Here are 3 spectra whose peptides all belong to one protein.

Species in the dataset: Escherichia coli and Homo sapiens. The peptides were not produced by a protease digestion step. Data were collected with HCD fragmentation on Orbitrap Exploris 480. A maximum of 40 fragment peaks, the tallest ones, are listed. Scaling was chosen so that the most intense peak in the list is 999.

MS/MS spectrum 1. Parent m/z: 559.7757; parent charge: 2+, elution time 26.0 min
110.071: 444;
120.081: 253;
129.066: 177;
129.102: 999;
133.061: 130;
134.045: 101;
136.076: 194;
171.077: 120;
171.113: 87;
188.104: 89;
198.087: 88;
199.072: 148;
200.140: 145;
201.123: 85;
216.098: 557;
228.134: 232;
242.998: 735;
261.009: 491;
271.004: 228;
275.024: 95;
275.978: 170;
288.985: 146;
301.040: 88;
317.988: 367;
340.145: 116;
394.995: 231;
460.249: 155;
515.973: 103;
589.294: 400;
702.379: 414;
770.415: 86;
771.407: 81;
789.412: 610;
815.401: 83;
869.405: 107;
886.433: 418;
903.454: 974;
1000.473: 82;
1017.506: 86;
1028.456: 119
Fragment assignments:
y1: 134.045
int AV: 171.113
a2: 188.104
b2-H2O: 198.087
b2-NH3: 199.072
int SL: 201.123
b2: 216.098
y4: 460.249
y5: 589.294
y6: 702.379
y7-H2O: 771.407
y7: 789.412
b7: 815.401
b8-NH3: 869.405
b8: 886.433
y8: 903.454
y9-NH3: 1000.473
y9: 1017.506
Candidate: TNNSLERAVD 0.99

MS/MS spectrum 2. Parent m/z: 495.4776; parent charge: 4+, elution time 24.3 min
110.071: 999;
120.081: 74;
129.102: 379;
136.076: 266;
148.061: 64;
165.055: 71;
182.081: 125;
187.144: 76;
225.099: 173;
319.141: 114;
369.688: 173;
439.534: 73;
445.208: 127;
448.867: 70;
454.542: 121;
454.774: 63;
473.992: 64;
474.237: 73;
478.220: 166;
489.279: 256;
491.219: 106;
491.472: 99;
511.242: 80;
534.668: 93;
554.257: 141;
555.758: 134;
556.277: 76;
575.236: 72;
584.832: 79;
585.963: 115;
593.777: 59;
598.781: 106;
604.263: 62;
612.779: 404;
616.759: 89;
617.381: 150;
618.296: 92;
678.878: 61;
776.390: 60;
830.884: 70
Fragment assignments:
immonium H: 110.071
immonium F: 120.081
immonium Y: 136.076
y1: 182.081
y2: 319.141
b5 2+: 369.688
b12 3+: 454.542
b13 3+: 478.220
parent-NH3 4+: 491.219
parent-NH3 4+ 13C: 491.472
b14 3+: 511.242
b15 3+: 554.257
b10 2+: 555.758
b11-NH3 2+: 604.263
b11 2+: 612.779
b15 2+: 830.884
Candidate: RRYFDGSGGNNHAVEHY 0.99

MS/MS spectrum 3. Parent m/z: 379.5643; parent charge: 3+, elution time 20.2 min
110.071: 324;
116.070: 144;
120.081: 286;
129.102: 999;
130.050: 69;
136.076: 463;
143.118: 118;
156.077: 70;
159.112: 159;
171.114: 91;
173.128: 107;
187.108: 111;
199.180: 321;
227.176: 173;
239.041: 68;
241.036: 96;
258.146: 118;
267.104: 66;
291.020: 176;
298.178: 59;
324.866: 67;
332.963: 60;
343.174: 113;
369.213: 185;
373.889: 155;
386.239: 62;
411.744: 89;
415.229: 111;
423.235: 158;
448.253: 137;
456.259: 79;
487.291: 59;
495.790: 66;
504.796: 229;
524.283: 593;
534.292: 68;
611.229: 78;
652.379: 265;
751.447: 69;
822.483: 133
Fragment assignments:
immonium F: 120.081
int SVA: 258.146
b3-NH3: 298.178
b4-NH3: 369.213
parent-NH3 3+: 373.889
b4: 386.239
y7 2+: 411.744
y3: 423.235
y9-H2O 2+: 495.790
y9 2+: 504.796
y4: 524.283
y5: 652.379
y6: 751.447
y7: 822.483
Candidate: KSVAVKTTRF 0.99

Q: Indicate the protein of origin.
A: Ubiquitin carboxyl-terminal hydrolase 5 (USP5, P45974, Homo sapiens).

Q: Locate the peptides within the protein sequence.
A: RRYFDGSGGNNHAVEHY (221-237), KSVAVKTTRF (553-562), TNNSLERAVD (748-757).

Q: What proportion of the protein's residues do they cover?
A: 37 of its 858 residues (4%).